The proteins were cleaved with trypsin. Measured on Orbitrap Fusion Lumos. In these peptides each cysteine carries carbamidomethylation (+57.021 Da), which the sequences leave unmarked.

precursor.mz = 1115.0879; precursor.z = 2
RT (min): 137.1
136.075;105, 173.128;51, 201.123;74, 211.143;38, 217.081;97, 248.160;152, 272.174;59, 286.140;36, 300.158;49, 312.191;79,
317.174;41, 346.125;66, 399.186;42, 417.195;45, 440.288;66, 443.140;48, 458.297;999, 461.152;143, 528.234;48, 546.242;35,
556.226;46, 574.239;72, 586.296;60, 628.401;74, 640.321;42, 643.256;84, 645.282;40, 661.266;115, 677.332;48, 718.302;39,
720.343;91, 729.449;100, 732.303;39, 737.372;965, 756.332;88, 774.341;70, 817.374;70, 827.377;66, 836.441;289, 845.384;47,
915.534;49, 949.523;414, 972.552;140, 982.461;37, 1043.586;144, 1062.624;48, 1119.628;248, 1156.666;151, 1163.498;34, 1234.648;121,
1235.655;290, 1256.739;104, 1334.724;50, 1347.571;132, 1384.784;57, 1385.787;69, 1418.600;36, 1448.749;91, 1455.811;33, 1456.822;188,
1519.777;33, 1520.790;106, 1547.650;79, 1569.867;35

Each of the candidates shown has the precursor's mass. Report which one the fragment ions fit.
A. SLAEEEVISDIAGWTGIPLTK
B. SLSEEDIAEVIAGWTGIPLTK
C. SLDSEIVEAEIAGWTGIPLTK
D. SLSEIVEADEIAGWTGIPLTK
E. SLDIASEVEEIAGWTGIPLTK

Choose B, SLSEEDIAEVIAGWTGIPLTK. Totals of matched b and y ions: 9 for A, 16 for B, 9 for C, 10 for D and 9 for E.

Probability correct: 99%
Assignments:
a2: 173.128
b2: 201.123
y2: 248.160
internal PLT: 312.191
internal SEE: 346.125
b4-H2O: 399.186
b4: 417.195
y4-H2O: 440.288
y4: 458.297
internal SEED: 461.152
b5-H2O: 528.234
b5: 546.242
y6: 628.401
b6-H2O: 643.256
b6: 661.266
y7: 729.449
b7-H2O: 756.332
b7: 774.341
b8-H2O: 827.377
b8: 845.384
y8: 915.534
y9: 972.552
y10: 1043.586
y11: 1156.666
y13: 1384.784
y13 isotope: 1385.787
y14: 1455.811